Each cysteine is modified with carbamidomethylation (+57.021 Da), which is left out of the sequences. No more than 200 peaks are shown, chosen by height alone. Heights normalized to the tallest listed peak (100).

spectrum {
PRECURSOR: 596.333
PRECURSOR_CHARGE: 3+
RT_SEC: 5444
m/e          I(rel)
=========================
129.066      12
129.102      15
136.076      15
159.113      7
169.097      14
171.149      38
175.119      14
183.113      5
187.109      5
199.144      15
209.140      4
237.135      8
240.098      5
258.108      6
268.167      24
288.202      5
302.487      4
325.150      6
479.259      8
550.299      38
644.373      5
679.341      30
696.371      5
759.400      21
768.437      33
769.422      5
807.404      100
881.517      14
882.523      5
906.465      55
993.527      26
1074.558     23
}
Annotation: y1 +R at 175.119, y2 +L at 288.202, y5 +ENI at 644.373, y6 +D at 759.400, y7 +F at 906.465, b7 at 768.437, b8 +L at 881.517, a2 at 129.102, b8 13C at 882.523
Proposed sequence: VGIRVQDLFDENILR (45%); else VGIRVQDIFDENILR (45%)
Mass alone cannot separate the I and L versions.
Observed mass: 1785.977 Da

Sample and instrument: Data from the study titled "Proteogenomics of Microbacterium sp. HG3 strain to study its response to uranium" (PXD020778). This one is from Microbacterium sp. Recorded for this sample: strain: HG3. Protease for the digest: trypsin. The spectra were recorded on Q Exactive HF.